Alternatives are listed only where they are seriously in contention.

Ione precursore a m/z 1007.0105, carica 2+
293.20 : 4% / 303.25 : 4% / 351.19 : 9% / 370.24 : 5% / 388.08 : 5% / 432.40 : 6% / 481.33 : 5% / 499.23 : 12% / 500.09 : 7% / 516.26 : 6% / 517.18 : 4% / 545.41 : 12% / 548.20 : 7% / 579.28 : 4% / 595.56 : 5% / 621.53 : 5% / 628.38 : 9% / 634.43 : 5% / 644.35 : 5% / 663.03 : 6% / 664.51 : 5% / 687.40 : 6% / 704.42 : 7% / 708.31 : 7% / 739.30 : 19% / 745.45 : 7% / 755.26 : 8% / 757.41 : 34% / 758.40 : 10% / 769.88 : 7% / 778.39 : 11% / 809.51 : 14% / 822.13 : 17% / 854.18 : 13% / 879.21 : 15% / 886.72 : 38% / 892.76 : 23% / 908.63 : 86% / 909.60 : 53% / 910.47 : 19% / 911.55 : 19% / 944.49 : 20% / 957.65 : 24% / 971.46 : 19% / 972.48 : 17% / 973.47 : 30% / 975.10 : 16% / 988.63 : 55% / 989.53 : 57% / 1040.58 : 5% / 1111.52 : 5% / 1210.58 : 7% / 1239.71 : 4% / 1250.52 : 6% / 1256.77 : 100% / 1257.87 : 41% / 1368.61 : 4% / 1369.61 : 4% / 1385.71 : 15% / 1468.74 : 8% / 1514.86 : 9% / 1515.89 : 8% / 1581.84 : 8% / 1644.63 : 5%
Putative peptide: IQKEEEPE[Carbamidomethyl]NNTVIEGVK - 70%
Precursor neutral mass: 2012.006 Da
Peak labels:
303.25  y3
432.40  y4
545.41  y5
644.35  y6
745.45  y7
973.47  y9
1256.77  y11
1385.71  y12
1514.86  y13
886.72  y15^2+
370.24  b3
499.23  b4
628.38  b5
757.41  b6
854.18  b7
1040.58  b8
1369.61  b11
1468.74  b12
1581.84  b13
1239.71  y11-NH3
1368.61  y12-NH3
481.33  b4-H2O
739.30  b6-H2O
1250.52  b10-H2O
758.40  b6 iso1
1257.87  y11 iso1
1515.89  y13 iso1

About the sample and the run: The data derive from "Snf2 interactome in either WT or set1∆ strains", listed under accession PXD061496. Biological source: Saccharomyces cerevisiae. Conditions of this sample: material: Snf2-GFP affinity purification; extract: GFP nanobody pull-down, in-gel trypsin digest. Digested with trypsin. Source instrument: Orbitrap Fusion. Fragments were measured at unit resolution, so match them within 0.5 m/z.